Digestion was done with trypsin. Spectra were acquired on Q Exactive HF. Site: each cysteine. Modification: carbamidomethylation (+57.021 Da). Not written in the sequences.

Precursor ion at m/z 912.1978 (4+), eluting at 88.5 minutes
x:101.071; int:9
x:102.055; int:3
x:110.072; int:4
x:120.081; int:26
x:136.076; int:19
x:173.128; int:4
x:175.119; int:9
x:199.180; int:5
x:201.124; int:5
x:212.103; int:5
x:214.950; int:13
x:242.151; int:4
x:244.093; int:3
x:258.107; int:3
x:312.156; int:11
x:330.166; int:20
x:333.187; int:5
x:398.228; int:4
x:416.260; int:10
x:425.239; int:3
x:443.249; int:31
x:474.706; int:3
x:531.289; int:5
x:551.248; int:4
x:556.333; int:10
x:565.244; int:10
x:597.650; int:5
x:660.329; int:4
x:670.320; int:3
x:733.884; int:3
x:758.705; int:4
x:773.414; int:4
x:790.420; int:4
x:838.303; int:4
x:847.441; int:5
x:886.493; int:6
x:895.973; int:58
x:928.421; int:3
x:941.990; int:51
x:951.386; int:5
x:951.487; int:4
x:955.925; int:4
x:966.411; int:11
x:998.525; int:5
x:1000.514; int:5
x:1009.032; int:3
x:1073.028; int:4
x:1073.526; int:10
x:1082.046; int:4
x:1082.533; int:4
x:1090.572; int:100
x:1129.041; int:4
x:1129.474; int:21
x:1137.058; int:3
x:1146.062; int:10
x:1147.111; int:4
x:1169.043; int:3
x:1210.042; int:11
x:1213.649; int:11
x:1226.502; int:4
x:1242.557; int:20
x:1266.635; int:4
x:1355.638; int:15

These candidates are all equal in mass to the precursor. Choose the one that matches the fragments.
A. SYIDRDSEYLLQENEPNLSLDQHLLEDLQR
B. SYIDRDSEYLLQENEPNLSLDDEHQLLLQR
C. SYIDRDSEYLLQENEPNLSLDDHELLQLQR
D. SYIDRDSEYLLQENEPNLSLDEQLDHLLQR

A, namely SYIDRDSEYLLQENEPNLSLDQHLLEDLQR.

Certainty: 98%
Fragment assignments:
* 175.119 = y1
* 416.260 = y3
* 531.289 = y4
* 660.329 = y5
* 773.414 = y6
* 886.493 = y7
* 1266.635 = y10
* 733.884 = y12^2
* 790.420 = y13^2
* 847.441 = y14^2
* 895.973 = y15^2
* 597.650 = y15^3
* 1082.046 = y18^2
* 1146.062 = y19^2
* 966.411 = b8
* 1129.474 = b9
* 565.244 = b9^2
* 1242.557 = b10
* 1355.638 = b11
* 928.421 = b15^2
* 951.487 = y16-H2O^2
* 1073.028 = y18-H2O^2
* 1073.526 = y18-NH3^2
* 1137.058 = y19-H2O^2
* 474.706 = b8-H2O^2
* 101.071 = Imm-Q
* 102.055 = Imm-E
* 110.072 = Imm-H
* 136.076 = Imm-Y